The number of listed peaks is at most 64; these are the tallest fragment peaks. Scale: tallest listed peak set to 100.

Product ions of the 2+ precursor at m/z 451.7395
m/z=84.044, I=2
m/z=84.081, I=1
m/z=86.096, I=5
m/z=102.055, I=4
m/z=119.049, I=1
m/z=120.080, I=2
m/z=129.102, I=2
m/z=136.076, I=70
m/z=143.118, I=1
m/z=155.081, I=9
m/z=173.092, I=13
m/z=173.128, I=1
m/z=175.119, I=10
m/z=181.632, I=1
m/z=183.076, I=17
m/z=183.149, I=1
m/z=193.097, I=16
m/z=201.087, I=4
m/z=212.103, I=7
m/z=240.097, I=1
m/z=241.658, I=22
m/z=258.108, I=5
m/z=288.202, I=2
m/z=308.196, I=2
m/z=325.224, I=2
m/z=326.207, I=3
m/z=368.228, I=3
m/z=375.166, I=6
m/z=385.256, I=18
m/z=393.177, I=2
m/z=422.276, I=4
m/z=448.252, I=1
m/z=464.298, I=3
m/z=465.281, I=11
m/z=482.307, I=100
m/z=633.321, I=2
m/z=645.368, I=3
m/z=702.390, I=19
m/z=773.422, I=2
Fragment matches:
  84.044 E-H2O immonium
  86.096 L/I immonium
  102.055 a1
  136.076 Y immonium
  173.092 a2
  175.119 y1
  183.076 b2-H2O
  201.087 b2
  240.097 b3-H2O
  241.658 y4²⁺
  258.108 b3
  288.202 y2
  308.196 internal-PPL
  368.228 y3-NH3
  385.256 y3
  464.298 y4-H2O
  465.281 y4-NH3
  482.307 y4
  645.368 y5
  702.390 y6
  773.422 y7
First choice: EAGYPPLR
Reliability: 99%
PTMs: none | Molecular formula: C41H63N11O12 | Share of listed intensity explained: 83%

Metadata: The material is from Arabidopsis thaliana. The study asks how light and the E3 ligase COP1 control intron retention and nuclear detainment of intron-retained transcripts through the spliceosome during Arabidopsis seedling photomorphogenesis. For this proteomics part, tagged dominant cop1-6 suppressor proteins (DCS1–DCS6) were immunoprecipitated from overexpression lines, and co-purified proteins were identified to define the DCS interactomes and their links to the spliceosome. Sample details: genotype: DCS2 overexpression (YFP tag); treatment: immunoprecipitation bait DCS2 (YFP tag). The peptides come from proteins digested with trypsin. Which instrument and fragmentation? Orbitrap Fusion and HCD.